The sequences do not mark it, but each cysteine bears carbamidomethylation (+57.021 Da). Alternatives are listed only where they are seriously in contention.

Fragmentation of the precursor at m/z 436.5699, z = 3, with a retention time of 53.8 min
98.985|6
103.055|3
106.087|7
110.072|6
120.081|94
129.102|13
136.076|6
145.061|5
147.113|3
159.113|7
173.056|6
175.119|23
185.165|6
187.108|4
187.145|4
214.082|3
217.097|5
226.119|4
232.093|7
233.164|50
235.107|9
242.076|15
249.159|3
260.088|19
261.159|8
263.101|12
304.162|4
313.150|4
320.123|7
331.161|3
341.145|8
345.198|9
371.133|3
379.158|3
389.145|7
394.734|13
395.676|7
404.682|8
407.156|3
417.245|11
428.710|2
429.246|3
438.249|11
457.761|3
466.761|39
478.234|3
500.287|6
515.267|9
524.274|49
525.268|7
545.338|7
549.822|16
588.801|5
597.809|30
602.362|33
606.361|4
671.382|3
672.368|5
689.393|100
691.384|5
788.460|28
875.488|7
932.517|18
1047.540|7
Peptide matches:
1) IFDGSVSGKLER - very high, 99%
Elemental formula: C57H94N16O19
Theoretical neutral mass: 1306.6881 Da
Precursor error: -0.2 ppm
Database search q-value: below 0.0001
From protein: ATP synthase subunit delta (atpH, A0ABN3ZEQ1)
Order not fixed by the main ion series: none
Ions assigned:
98.985|6 [n/a]
103.055|3 [n/a]
106.087|7 [n/a]
110.072|6 [n/a]
120.081|94 [imm F]
129.102|13 [n/a]
136.076|6 [n/a]
145.061|5 [int. GS]
147.113|3 [n/a]
159.113|7 [int. SV-CO]
173.056|6 [int. DG]
175.119|23 [y1]
185.165|6 [n/a]
187.108|4 [int. SV]
187.145|4 [n/a]
214.082|3 [n/a]
217.097|5 [n/a]
226.119|4 [n/a]
232.093|7 [n/a]
233.164|50 [a2]
235.107|9 [int. FD-CO]
242.076|15 [int. DGS-H2O]
249.159|3 [n/a]
260.088|19 [int. DGS]
261.159|8 [b2]
263.101|12 [int. FD]
304.162|4 [y2]
313.150|4 [n/a]
320.123|7 [int. FDG]
331.161|3 [int. GSVS]
341.145|8 [n/a]
345.198|9 [y6++]
371.133|3 [n/a]
379.158|3 [n/a]
389.145|7 [n/a]
394.734|13 [y7++]
395.676|7 [n/a]
404.682|8 [n/a]
407.156|3 [int. FDGS]
417.245|11 [y3]
428.710|2 [n/a]
429.246|3 [y8-H2O++]
438.249|11 [y8++]
457.761|3 [n/a]
466.761|39 [y9++]
478.234|3 [n/a]
500.287|6 [n/a]
515.267|9 [y10-H2O++]
524.274|49 [y10++]
525.268|7 [n/a]
545.338|7 [y4]
549.822|16 [n/a]
588.801|5 [y11-H2O++]
597.809|30 [y11++]
602.362|33 [y5]
606.361|4 [n/a]
671.382|3 [y6-H2O]
672.368|5 [y6-NH3]
689.393|100 [y6]
691.384|5 [n/a]
788.460|28 [y7]
875.488|7 [y8]
932.517|18 [y9]
1047.540|7 [y10]

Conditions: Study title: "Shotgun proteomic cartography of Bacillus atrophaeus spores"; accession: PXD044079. The material is from Bacillus atrophaeus ATCC 9372. Experimental condition: strain: ATCC 9372; material: spores; extract: SDS-PAGE single band, trypsin digest. The proteins had been digested by trypsin. Spectra from Q Exactive HF.